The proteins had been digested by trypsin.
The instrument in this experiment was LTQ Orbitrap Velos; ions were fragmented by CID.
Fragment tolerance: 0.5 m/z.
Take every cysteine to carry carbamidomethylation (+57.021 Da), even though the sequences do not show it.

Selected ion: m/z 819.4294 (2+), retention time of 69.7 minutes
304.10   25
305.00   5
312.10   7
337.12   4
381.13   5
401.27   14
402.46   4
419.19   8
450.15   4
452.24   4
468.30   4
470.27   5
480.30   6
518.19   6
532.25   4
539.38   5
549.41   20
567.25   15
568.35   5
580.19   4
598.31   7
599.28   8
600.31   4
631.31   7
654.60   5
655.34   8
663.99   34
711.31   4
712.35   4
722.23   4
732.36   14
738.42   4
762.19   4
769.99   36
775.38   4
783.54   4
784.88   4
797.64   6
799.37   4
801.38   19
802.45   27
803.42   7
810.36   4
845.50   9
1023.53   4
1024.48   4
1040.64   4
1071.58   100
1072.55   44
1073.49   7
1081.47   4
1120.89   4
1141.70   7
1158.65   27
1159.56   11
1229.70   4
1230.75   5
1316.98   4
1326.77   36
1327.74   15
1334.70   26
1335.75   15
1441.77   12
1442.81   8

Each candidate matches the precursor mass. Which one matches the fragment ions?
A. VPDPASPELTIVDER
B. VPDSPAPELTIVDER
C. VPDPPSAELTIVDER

VPDPASPELTIVDER, listed as A. Matching the b and y ions to the spectrum gives 19 for A, 15 for B and 15 for C.

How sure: 0.90
Fragment ions: {"y2": 304.10, "b3": 312.10, "a4": 381.13, "y3-H2O": 401.27, "y3-H2O isotope": 402.46, "y3": 419.19, "a5": 452.24, "b5": 480.30, "y4": 518.19, "a6": 539.38, "b6-H2O": 549.41, "b6": 567.25, "b6 isotope": 568.35, "y5": 631.31, "y12-H2O++ or y12-NH3++": 655.34, "y12++": 663.99, "y6": 732.36, "y14++": 769.99, "b8-H2O": 775.38, "y7": 845.50, "y9": 1071.58, "y9 isotope": 1072.55, "y10": 1158.65, "y10 isotope": 1159.56, "y11": 1229.70, "y12": 1326.77, "y12 isotope": 1327.74, "b13": 1334.70, "b13 isotope": 1335.75, "y13": 1441.77, "y13 isotope": 1442.81}